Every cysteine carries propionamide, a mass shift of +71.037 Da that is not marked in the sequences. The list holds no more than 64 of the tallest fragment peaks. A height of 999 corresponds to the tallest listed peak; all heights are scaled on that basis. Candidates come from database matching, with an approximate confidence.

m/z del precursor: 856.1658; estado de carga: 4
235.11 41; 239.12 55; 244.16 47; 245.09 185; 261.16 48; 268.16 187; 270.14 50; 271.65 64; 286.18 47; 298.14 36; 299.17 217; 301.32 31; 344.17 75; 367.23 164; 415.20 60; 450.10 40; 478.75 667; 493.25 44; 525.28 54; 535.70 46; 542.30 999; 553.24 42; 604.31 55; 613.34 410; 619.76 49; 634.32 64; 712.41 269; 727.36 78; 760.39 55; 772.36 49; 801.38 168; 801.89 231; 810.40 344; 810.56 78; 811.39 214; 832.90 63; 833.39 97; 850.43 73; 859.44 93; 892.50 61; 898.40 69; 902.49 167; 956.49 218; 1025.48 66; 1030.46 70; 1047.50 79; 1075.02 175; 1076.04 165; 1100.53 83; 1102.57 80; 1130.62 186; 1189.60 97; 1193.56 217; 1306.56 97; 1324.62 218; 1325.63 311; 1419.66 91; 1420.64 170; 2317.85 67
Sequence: VQALNDMGFAPEPAVVMGHSGEDLPM(ox)VAPGNVR - fairly high, 90%
Modifications: oxidation on M26 | Precursor error: +2.2 ppm | Share of listed intensity explained: 55% | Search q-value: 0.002 | From protein: Neuronal cell adhesion molecule (NRCAM, Q92823) | Organism: Homo sapiens | Precursor neutral mass: 3420.634 Da
Assignments:
- 542.30: y(5)
- 271.65: y(5)²⁺
- 613.34: y(6) +A
- 712.41: y(7) +V
- 859.44: y(8) +M(ox)
- 956.49: y(9) +P
- 478.75: y(9)²⁺
- 1075.02: y(21)²⁺
- 1325.63: y(26)²⁺
- 299.17: b(3) +VQA
- 772.36: b(7)
- 1047.50: b(10) +GFA
- 525.28: y(5)-NH3
- 892.50: y(9)-CH4SO
- 811.39: b(8)-H2O
- 1030.46: b(10)-NH3
- 245.09: int(PM(ox))
- 268.16: int(PAV)
- 344.17: int(PM(ox)V)
- 367.23: int(PAVV)

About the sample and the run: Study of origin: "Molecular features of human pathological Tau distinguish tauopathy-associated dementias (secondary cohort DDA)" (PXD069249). The sample originates from Homo sapiens. The sample: material: brain tissue, Brodmann area 39; extract: sarkosyl-insoluble fraction; clinical group: corticobasal degeneration. The proteins were cleaved with trypsin. Fragmentation: HCD; instrument: Q Exactive HF.